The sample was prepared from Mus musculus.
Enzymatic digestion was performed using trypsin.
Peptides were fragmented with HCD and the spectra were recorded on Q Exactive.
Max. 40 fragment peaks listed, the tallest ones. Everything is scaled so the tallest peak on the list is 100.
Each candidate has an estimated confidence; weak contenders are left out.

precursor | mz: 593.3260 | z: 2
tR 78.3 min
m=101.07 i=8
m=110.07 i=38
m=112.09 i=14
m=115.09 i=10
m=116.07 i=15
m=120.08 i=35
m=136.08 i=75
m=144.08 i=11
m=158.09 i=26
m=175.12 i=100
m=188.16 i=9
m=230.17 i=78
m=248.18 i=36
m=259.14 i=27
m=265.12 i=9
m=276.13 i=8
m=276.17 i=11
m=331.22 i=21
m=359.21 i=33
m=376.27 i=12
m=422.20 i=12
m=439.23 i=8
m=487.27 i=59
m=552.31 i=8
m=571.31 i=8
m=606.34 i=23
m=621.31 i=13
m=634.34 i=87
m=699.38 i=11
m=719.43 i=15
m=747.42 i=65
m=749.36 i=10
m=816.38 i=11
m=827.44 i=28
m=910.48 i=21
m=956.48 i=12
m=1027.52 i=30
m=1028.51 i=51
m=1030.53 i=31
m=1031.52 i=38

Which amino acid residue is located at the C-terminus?
Arginine, i.e. R.

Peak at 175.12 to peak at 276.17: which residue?
They sit 101.05 apart, and that matches threonine (T) (residue mass 101.05).

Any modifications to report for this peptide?
Yes, modified as follows: a TMT 6/10/11-plex tag on the N-terminus.

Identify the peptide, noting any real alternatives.
  [TMT6plex]-EQFLYTR (confidence 0.99)

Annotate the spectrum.
175.12 -> y1, 276.17 -> y2, 439.23 -> y3, 552.31 -> y4, 699.38 -> y5, 827.44 -> y6, 359.21 -> b1, 487.27 -> b2, 634.34 -> b3, 747.42 -> b4, 910.48 -> b5, 158.09 -> y1-NH3, 259.14 -> y2-NH3, 422.20 -> y3-NH3, 331.22 -> a1, 606.34 -> a3, 719.43 -> a4, 265.12 -> int. YT, 276.13 -> int. QF, 101.07 -> imm Q, 112.09 -> imm R-NH3, 120.08 -> imm F, 136.08 -> imm Y, 230.17 -> cleaved tag

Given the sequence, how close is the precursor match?
The error is -1.5 ppm relative to the theoretical m/z of 593.3269.

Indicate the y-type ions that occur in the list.
y1, y2, y3, y4, y5 and y6.